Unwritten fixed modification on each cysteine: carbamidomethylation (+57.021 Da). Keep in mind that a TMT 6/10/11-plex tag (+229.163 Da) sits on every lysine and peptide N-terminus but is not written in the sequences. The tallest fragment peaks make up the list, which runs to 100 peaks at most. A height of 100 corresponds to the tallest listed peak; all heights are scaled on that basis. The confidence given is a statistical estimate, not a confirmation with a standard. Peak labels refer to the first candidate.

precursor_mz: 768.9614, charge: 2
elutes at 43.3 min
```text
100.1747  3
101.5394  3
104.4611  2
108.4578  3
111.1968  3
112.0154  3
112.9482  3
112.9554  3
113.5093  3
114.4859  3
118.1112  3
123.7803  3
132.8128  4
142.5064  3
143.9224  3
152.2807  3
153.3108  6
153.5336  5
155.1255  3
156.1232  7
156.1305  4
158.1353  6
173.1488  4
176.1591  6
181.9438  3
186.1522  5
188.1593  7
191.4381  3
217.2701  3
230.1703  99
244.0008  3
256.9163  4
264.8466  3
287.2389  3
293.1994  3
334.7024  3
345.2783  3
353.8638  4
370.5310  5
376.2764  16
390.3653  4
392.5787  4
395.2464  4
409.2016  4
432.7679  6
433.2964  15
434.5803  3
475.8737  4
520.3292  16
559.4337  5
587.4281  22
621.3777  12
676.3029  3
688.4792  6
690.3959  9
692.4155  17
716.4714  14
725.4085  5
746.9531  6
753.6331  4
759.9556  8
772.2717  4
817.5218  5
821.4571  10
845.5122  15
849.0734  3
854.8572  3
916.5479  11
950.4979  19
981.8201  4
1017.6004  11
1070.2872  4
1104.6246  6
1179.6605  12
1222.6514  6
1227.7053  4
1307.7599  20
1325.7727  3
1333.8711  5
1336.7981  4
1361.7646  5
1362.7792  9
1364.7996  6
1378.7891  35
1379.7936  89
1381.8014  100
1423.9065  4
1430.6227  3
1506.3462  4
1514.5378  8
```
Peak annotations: y1+ (376.2764), y2+ (433.2964), y3+ (520.3292), y4+ (621.3777), y5+ (692.4155), y6+ (821.4571), y7+ (950.4979), b1+ (587.4281), b2+ (716.4714), b3+ (845.5122), b4+ (916.5479), b5+ (1017.6004), b6+ (1104.6246), a1+ (559.4337), a2+ (688.4792), a3+ (817.5218), precursor-H2O++ (759.9556), intact tag (230.1703)
Putative peptide: KEEATSGK
Conf.: very strong
Runners-up: nothing close
Modifications: only the fixed ones
Chemical formula: C58[13C]12H120N13[15N]3O21
Theoretical neutral mass: 1535.9128 Da
Mass error: -2.9 ppm
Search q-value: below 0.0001
Precursor neutral mass: 1535.908 Da
Stretches of unproven order: none

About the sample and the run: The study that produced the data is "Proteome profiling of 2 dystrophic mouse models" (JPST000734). The sample was sourced from Mus musculus. The sample: strain: C57BL/6 background; material: tibialis anterior muscle; health: mixed: healthy and Duchenne muscular dystrophy models; time: 16 weeks of age; multiplexed genotypes: wild type, mdx, mdx52 (3 mice each). Protein digestion was performed with trypsin. Fragment spectra were generated by HCD and measured on Q Exactive.